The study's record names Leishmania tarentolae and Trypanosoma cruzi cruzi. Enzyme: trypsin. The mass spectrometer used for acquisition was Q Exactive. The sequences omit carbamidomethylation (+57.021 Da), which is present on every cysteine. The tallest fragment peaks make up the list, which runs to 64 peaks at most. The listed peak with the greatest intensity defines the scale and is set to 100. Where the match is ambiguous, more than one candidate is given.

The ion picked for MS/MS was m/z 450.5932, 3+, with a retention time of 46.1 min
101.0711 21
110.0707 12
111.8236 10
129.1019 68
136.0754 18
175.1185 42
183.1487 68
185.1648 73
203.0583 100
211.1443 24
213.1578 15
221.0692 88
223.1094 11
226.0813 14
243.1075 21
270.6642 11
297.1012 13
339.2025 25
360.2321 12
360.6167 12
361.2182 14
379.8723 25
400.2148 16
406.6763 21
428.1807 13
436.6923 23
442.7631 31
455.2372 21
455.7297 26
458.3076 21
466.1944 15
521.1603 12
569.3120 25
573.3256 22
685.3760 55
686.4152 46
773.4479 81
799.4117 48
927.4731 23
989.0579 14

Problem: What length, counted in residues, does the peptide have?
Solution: The peptide is 12 residues long.

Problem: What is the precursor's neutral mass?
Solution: Take the m/z, subtract 1.00728, multiply what remains by 3, and you get 1348.758 Da.

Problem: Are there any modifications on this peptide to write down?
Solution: None.

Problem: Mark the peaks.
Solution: 175.1185 -> y1 +R; 360.2321 -> y3 +GK; 685.3760 -> y6 +PNN; 799.4117 -> y7 +N; 400.2148 -> y7^2+; 927.4731 -> y8 +Q; 569.3120 -> y10^2+ +PL; 379.8723 -> y10^3+; 213.1578 -> b2 +VL; 455.7297 -> y8-17^2+; 185.1648 -> a2; 339.2025 -> int(PLQ); 101.0711 -> imm Q

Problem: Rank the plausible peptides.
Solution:
  VLPLQNPNNGKR, 0.99